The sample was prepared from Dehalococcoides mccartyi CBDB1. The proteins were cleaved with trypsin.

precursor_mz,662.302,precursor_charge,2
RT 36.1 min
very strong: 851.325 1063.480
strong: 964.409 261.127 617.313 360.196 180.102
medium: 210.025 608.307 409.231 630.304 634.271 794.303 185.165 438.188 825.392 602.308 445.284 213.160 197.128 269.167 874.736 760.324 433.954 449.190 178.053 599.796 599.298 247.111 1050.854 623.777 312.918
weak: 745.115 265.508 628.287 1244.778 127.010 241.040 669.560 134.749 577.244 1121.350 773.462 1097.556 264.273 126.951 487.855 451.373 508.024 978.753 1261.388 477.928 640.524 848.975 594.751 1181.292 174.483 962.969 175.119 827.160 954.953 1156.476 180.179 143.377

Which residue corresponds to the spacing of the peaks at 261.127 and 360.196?
Observed difference: 99.069. Matching residue: valine (V). Residue mass: 99.068.

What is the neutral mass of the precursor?
Result 1322.589 Da; calc: (m/z − 1.00728) × 2.

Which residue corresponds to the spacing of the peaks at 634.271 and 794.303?
A residue mass of 160.031, that of cysteine (C) with carbamidomethylation, matches the observed gap of 160.032.

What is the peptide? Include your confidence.
LM[Oxidation]VIGC[Carbamidomethyl]GQC[Carbamidomethyl]GGR (99%)

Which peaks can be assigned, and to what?
ion	m/z
y1	175.119
int. VI-CO	185.165
b2-CH4SO	197.128
int. VI	213.160
int. M[Oxidation]V	247.111
b2	261.127
b3	360.196
y4	449.190
y5	577.244
precursor-CH4SO++	630.304
y6	634.271
y7	794.303
y8	851.325
y9	964.409
y10	1063.480

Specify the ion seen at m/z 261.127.
Identity of m/z 261.127: b2 - the first 2 residues (LM), charge 1+.

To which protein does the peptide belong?
Tubulin-like protein CetZ (cetZ, A0AB33HSY5), residues 3 to 14.

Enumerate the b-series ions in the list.
b2 and b3.

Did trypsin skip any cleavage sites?
No missed sites.